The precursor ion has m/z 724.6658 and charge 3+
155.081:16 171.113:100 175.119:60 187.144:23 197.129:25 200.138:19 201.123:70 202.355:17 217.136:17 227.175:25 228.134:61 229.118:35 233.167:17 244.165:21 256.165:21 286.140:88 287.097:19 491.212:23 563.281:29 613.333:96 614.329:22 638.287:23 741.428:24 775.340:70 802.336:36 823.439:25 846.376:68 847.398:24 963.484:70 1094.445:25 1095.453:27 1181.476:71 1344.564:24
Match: AVGIDLGTTYSC[+45.9877]VAHFSNDR
Confidence: 0.99
Modifications: methylthio (MMTS) blocking on C12
Precursor error: -0.9 ppm
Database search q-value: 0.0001
Peak labels:
155.081 16 unassigned
171.113 100 b2
175.119 60 y1
187.144 23 unassigned
197.129 25 unassigned
200.138 19 a3
201.123 70 internal-ID-CO
202.355 17 unassigned
217.136 17 unassigned
227.175 25 unassigned
228.134 61 b3
229.118 35 internal-ID
233.167 17 unassigned
244.165 21 unassigned
256.165 21 unassigned
286.140 88 internal-GID
287.097 19 unassigned
491.212 23 y4
563.281 29 unassigned
613.333 96 unassigned
614.329 22 unassigned
638.287 23 y5
741.428 24 unassigned
775.340 70 y6
802.336 36 y14++
823.439 25 unassigned
846.376 68 y7
847.398 24 unassigned
963.484 70 unassigned
1094.445 25 y9
1095.453 27 y9 isotope
1181.476 71 y10
1344.564 24 y11

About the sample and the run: Source species: Saccharomyces cerevisiae. Sample conditions: material: whole cell lysate, affinity pulldown eluate; medium: YPD; time: mid-exponential phase. Cleavage enzyme: trypsin. Measurements were performed with Q Exactive as the instrument.